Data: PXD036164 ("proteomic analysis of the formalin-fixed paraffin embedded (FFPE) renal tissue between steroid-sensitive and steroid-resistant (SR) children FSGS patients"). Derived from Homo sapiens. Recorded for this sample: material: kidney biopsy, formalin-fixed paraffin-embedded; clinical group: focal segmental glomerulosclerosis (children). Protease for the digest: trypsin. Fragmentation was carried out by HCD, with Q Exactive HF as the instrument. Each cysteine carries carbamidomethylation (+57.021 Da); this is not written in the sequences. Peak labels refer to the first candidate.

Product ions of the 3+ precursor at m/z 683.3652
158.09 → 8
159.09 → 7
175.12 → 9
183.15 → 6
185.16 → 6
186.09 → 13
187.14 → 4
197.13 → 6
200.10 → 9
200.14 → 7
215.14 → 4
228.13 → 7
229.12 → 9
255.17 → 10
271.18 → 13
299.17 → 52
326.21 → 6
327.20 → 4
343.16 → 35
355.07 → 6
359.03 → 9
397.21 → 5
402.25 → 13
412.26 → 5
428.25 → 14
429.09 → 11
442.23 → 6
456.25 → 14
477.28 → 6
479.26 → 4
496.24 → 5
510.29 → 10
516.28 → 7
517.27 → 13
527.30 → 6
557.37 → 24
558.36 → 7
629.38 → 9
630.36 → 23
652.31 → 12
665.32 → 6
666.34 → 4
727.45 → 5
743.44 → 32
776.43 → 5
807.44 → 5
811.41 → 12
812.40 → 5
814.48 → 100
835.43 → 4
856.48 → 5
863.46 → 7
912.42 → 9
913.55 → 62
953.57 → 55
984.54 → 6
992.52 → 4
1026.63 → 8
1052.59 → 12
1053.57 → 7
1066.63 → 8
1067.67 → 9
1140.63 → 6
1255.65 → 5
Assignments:
- 158.09: y1-NH3
- 175.12: y1
- 255.17: b2
- 271.18: y2-NH3
- 326.21: b3
- 402.25: y3
- 811.41: y15++
- 984.54: y9
Call: (fo)-ILATPPQEDAPSVDIANIR (35%) or anything else (65%)